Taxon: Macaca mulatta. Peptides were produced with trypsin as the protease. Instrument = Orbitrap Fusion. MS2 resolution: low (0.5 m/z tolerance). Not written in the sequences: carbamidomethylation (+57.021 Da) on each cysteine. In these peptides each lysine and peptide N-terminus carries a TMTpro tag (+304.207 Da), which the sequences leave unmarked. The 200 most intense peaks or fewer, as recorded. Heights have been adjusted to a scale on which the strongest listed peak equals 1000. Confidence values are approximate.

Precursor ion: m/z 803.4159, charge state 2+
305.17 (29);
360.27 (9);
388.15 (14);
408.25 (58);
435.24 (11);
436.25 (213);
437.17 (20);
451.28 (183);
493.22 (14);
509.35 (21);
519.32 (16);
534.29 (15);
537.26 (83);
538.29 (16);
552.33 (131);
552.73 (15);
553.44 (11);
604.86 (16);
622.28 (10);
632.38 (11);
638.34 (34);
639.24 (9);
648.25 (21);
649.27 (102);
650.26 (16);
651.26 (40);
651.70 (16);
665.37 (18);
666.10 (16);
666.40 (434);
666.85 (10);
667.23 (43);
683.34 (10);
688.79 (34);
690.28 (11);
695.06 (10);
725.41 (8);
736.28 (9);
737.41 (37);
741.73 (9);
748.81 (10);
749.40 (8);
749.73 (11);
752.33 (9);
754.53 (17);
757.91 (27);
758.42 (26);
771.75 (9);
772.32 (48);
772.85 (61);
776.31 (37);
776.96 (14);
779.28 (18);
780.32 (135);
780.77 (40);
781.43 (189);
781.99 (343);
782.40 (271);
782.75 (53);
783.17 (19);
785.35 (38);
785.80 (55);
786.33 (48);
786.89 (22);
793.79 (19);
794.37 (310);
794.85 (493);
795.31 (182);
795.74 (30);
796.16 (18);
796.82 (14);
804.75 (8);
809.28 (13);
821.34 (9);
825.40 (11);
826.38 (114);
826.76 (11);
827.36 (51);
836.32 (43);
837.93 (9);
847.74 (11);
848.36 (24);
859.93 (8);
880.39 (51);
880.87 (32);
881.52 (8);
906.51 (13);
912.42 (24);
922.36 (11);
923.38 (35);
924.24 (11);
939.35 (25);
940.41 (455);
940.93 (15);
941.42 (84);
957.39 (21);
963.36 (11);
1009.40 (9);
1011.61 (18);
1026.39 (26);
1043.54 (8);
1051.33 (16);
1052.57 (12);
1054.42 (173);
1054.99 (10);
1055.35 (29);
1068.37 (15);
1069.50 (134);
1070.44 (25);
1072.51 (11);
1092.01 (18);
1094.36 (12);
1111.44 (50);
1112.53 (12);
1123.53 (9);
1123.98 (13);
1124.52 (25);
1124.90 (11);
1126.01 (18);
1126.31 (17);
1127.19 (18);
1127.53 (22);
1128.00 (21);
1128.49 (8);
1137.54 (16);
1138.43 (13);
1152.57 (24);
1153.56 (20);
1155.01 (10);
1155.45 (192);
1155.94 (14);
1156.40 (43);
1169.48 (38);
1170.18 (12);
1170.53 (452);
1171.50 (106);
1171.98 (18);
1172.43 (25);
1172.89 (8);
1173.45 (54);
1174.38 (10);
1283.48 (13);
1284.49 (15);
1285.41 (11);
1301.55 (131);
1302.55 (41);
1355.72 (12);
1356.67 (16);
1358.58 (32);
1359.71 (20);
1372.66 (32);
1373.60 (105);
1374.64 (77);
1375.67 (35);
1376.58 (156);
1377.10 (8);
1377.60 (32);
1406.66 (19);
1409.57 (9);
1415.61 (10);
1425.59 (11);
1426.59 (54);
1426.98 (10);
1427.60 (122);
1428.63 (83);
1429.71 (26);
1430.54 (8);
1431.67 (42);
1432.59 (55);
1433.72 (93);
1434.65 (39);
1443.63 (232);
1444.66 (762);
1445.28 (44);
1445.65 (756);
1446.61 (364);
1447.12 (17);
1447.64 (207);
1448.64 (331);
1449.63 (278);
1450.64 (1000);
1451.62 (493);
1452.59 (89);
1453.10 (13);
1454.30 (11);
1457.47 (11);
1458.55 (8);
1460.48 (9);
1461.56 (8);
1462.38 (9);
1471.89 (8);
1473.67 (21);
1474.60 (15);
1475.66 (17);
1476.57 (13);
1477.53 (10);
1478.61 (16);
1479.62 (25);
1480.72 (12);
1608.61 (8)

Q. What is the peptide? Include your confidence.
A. MTENCNTK (high, 99%)

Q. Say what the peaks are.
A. prec-18^2 at 794.85, y_5 at 940.41, y_7 at 1170.53, y_3 at 666.40, b_1 at 436.25, b_7 at 1155.45, y_1 at 451.28, b_6 at 1054.42, b_4 at 780.32, y_6 at 1069.50, y_2 at 552.33, y_4 at 826.38, y_7 13C at 1171.50, y_3-17 or b_3-17 at 649.27, b_2 at 537.26, a_1 at 408.25, a_3 at 638.34, a_6 at 1026.39, y_6 13C at 1070.44, y_7-18 at 1152.57, a_5 at 912.42, a_2 at 509.35, b_3-18 at 648.25, b_1 13C at 437.17, b_2 13C at 538.29

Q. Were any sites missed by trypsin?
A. No.